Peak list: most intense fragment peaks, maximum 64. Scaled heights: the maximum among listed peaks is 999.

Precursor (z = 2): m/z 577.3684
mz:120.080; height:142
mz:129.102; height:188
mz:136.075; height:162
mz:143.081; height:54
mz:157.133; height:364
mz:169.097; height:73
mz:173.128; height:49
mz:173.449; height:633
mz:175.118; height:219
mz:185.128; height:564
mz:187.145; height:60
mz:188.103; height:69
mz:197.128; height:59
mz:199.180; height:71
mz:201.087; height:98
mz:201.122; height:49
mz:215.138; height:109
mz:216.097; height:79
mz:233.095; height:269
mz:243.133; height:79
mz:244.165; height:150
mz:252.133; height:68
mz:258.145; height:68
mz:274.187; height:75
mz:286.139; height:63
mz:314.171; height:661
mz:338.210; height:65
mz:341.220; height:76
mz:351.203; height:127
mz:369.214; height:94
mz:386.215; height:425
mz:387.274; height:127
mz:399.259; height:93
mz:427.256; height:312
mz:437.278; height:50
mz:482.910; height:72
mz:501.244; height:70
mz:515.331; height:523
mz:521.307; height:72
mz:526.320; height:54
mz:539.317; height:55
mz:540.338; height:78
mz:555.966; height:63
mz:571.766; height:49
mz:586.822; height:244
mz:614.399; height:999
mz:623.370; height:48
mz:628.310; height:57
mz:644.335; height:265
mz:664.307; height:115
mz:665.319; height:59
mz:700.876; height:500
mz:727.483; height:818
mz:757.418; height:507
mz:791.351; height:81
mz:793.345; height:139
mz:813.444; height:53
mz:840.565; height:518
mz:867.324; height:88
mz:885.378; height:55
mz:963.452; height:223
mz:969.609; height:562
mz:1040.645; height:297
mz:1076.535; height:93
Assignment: IAELLVQIVR
Conf.: confident, 99%
Lower-ranked matches: nothing close
Chemical formula: C53H96N14O14 | Theoretical neutral mass: 1152.7230 Da | Error: -0.7 ppm | Matched intensity: 52% | Bond coverage: 9 of 9 | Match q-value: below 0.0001 | Protein's organism: [Clostridium] asparagiforme | Measured neutral mass: 1152.722 Da
Peak assignments: 157.133 (a2) | 175.118 (y1) | 185.128 (b2) | 201.087 (int. AE) | 215.138 (int. EL-CO) | 243.133 (int. EL) | 274.187 (y2) | 314.171 (b3) | 341.220 (int. LVQ) | 387.274 (y3) | 399.259 (a4) | 427.256 (b4) | 515.331 (y4) | 540.338 (b5) | 614.399 (y5) | 727.483 (y6) | 840.565 (y7) | 969.609 (y8) | 1040.645 (y9)

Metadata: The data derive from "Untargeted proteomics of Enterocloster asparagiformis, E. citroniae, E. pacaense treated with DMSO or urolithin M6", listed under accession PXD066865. The sample: material: cell lysate; treatment: vehicle (DMSO); time: 4 h. The protease here was trypsin. Which instrument? Orbitrap Fusion.